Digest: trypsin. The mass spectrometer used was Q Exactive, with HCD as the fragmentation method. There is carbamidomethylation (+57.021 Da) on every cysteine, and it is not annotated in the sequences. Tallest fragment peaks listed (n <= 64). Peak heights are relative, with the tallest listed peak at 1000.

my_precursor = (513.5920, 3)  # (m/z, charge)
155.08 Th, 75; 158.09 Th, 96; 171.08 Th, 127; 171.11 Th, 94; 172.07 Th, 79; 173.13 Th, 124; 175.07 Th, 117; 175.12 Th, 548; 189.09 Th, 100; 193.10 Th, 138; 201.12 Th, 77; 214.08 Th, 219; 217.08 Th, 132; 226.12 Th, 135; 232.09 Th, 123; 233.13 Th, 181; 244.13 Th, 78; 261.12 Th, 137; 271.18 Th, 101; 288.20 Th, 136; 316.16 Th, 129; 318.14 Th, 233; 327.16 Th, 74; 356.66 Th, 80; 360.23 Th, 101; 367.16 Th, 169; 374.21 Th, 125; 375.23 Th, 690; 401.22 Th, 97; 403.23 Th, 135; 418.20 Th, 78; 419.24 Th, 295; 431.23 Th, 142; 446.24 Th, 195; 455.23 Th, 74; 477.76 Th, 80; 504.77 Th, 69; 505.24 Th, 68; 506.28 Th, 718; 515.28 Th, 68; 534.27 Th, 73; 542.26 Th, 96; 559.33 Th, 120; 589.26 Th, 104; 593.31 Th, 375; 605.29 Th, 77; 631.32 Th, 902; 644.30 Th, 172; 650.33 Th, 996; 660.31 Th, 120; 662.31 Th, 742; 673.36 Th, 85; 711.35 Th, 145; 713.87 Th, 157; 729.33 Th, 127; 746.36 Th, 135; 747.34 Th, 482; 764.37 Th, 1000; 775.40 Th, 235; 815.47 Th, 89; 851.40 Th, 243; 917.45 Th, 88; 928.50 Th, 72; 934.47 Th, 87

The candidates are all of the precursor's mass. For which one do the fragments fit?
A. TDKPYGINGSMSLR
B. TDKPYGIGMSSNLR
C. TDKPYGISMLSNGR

A: TDKPYGINGSMSLR. Count of matched b and y ions: 12 for A, 8 for B and 7 for C.

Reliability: confident
Explained peaks: y1 175.12 | y2 288.20 | y3 375.23 | y4 506.28 | y5 593.31 | y6 650.33 | y7 764.37 | y9 934.47 | b2 217.08 | b5 605.29 | b6 662.31 | b7 775.40 | y1-NH3 158.09 | y2-NH3 271.18 | y7-H2O 746.36 | y7-NH3 747.34 | y9-NH3 917.45 | b3-H2O 327.16 | b6-H2O 644.30 | a2 189.09 | int(GI) 171.11 | int(NG) 172.07 | int(SL-CO) 173.13 | int(SL) 201.12 | int(PY-CO) 233.13 | int(DK) 244.13 | int(PY) 261.12 | int(PYG) 318.14 | int(PYGI) 431.23 | int(KPYG) 446.24